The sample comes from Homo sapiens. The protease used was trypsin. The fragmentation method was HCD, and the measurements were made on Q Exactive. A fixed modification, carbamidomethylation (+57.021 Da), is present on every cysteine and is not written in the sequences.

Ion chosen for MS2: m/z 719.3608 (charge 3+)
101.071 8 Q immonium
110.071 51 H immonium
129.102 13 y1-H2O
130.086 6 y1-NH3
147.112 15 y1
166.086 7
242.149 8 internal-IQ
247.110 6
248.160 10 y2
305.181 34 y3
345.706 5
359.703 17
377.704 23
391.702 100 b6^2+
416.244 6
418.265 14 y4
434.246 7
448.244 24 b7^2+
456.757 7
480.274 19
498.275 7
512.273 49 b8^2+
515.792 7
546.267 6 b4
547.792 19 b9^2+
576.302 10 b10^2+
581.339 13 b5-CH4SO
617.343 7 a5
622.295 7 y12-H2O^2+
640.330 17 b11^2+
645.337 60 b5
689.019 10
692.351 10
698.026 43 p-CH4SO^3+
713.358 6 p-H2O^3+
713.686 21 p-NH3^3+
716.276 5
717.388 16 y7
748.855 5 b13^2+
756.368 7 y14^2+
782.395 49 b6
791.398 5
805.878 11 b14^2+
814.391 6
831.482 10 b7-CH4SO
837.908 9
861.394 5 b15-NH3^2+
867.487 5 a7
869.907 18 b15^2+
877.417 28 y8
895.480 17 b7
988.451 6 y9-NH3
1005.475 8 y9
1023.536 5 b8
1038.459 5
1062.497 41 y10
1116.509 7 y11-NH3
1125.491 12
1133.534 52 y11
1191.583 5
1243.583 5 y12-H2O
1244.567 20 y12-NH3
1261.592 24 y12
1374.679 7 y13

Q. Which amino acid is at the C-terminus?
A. K (lysine).

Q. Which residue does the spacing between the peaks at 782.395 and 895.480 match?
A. A difference of 113.085 is observed; it matches leucine or isoleucine (L/I), residue mass 113.084.

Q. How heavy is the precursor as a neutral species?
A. First m/z − 1.00728, then × 3: 2155.061 Da.

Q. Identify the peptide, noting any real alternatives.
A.
- M[Oxidation]REIVHIQAGQCGNQIGTK [confident, 99%]

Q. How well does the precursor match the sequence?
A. From the calculated m/z, 719.3615, an error of -1.0 ppm follows.

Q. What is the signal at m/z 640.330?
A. Identity of m/z 640.330: b11^2+ - the first 11 residues (MREIVHIQAGQ), charge 2+.